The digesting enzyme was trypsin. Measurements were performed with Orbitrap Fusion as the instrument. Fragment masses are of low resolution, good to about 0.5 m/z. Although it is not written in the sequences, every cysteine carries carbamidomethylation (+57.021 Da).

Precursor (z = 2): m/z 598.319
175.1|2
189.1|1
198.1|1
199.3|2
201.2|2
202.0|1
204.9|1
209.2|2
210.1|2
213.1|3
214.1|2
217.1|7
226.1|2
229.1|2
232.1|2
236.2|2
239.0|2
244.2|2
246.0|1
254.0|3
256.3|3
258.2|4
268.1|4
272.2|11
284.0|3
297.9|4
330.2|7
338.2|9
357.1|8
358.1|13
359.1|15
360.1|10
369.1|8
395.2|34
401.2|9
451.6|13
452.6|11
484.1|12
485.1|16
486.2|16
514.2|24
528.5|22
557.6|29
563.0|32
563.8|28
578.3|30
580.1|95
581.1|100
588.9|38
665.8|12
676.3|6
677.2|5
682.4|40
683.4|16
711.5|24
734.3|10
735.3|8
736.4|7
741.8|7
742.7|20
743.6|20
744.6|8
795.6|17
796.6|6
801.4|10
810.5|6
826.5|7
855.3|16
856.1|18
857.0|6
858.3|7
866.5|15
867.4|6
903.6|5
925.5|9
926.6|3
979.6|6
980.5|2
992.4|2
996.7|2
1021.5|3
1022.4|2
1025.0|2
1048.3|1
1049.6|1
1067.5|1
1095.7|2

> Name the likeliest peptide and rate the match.
SEIAISSLGYR 0.99

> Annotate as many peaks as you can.
175.1 y1, 217.1 b2, 330.2 b3, 338.2 y2, 395.2 y3, 401.2 b4, 514.2 b5, 578.3 y5-NH3, 588.9 parent-H2O 2+, 682.4 y6, 683.4 y6 iso1, 795.6 y7, 796.6 y7 iso1, 801.4 b8, 858.3 b9, 866.5 y8, 867.4 y8 iso1, 979.6 y9, 980.5 y9 iso1, 1021.5 b10, 1022.4 b10 iso1